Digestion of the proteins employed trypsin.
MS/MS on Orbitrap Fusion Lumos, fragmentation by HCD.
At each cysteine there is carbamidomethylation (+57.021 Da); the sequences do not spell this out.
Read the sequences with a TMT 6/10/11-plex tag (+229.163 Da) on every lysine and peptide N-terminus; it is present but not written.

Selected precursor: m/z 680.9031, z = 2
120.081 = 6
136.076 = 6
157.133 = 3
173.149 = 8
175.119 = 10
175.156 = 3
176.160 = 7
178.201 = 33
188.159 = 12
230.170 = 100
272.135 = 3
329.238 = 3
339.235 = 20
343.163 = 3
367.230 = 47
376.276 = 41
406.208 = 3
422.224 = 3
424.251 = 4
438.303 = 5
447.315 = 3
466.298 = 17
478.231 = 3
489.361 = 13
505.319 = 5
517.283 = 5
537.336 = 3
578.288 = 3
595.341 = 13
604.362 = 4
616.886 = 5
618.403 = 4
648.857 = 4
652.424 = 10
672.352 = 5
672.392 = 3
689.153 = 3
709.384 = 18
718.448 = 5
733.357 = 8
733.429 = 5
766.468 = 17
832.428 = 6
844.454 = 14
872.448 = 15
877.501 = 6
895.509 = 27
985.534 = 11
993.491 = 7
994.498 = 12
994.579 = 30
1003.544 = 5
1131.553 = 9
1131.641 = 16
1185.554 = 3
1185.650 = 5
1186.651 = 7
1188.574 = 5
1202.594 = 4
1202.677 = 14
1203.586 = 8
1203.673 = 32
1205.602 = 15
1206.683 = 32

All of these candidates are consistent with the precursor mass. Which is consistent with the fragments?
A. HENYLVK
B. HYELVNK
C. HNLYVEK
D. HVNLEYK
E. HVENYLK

E

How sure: confident, 99%
Identified fragments: 230.170 whole tag, 367.230 b1, 376.276 y1, 994.579 y6, 895.509 y5, 339.235 a1, 709.384 b4, 466.298 b2, 766.468 y4, 872.448 b5, 844.454 a5, 489.361 y2, 595.341 b3, 985.534 b6, 652.424 y3, 136.076 Y immonium, 877.501 y5-H2O, 438.303 a2, 672.392 precursor-NH3 2+, 343.163 VEN internal